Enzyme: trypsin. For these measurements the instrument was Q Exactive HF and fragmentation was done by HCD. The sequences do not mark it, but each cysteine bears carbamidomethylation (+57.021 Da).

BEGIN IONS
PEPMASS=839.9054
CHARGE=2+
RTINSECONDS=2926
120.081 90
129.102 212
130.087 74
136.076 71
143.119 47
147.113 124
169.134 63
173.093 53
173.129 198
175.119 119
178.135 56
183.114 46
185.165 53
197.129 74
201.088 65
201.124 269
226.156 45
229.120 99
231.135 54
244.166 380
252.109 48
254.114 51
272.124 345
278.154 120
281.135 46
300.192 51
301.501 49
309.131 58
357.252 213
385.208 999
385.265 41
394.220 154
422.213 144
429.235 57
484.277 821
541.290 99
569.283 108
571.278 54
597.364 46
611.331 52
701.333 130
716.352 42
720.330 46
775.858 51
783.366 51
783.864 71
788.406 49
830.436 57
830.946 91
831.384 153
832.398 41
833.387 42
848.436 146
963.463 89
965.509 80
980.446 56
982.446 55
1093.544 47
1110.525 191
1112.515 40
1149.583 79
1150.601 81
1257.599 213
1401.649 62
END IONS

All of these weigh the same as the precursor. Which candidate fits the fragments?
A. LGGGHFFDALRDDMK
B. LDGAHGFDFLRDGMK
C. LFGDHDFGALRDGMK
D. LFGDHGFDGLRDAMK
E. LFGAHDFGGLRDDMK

Candidate A: LGGGHFFDALRDDMK.

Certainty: 0.99
Assignments: 120.081 (immonium F), 129.102 (y(1)-H2O), 130.087 (y(1)-NH3), 143.119 (a(2)), 147.113 (y(1)), 252.109 (GGH internal), 278.154 (y(2)), 309.131 (GGGH internal), 394.220 (a(5)), 422.213 (b(5)), 541.290 (a(6)), 569.283 (b(6)), 701.333 (b(13)^2), 716.352 (b(7)), 783.366 (y(14)^2), 783.864 (y(14)^2+i), 831.384 (b(8)), 848.436 (y(7)), 963.463 (y(8)), 1110.525 (y(9)), 1257.599 (y(10)), 1401.649 (b(13))